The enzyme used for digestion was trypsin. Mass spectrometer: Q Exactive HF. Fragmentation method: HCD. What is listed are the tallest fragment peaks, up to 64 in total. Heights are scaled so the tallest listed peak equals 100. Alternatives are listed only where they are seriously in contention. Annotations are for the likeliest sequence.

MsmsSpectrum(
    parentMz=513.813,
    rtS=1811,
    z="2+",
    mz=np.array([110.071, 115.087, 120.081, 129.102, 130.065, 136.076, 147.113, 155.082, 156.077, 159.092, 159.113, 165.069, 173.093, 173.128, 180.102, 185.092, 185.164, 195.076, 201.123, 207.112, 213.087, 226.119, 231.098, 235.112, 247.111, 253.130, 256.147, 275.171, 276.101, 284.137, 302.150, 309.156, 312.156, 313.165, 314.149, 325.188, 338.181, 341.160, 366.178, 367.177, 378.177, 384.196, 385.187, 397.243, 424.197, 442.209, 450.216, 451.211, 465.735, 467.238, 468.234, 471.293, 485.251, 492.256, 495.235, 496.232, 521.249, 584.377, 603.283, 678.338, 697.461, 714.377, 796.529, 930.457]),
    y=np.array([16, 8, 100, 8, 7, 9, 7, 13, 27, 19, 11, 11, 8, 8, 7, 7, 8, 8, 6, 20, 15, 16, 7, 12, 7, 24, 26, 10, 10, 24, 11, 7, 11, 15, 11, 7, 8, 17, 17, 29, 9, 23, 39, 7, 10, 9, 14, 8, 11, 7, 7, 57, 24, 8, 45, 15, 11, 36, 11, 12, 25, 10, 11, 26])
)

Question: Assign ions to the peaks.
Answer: y1-H2O = 129.102; y1 = 147.113; b2-H2O = 213.087; b2 = 231.098; y2 = 275.171; b3-H2O = 312.156; y4 = 471.293; y5 = 584.377; y6 = 697.461; y7 = 796.529

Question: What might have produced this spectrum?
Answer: ETVILPVQK - almost certain, 99%

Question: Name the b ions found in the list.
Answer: b2.

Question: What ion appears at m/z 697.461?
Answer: It is y6 at m/z 697.461: the last 6 residues (ILPVQK), charge 1+.